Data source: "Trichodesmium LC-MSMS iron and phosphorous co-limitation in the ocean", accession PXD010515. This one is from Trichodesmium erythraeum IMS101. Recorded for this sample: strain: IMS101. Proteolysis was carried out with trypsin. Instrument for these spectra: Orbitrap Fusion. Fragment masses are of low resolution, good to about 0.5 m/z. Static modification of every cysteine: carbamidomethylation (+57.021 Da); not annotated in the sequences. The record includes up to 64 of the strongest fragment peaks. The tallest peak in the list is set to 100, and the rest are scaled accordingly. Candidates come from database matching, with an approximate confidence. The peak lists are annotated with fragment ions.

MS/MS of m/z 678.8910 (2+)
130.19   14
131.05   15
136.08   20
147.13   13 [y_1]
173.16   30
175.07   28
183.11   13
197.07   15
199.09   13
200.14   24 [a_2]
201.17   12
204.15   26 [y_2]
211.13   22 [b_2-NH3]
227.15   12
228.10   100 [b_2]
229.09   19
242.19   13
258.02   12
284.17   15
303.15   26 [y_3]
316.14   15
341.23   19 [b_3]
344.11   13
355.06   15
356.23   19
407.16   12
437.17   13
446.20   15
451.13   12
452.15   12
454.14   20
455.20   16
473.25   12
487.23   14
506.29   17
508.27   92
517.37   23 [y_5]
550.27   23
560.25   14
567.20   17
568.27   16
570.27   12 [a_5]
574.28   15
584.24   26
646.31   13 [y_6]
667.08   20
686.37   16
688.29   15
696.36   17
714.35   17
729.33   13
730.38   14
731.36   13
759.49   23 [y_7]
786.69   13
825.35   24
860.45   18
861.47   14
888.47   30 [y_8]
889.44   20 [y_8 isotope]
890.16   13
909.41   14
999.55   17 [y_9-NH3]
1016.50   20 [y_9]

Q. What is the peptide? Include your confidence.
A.
- LNIQELETIVGK - very high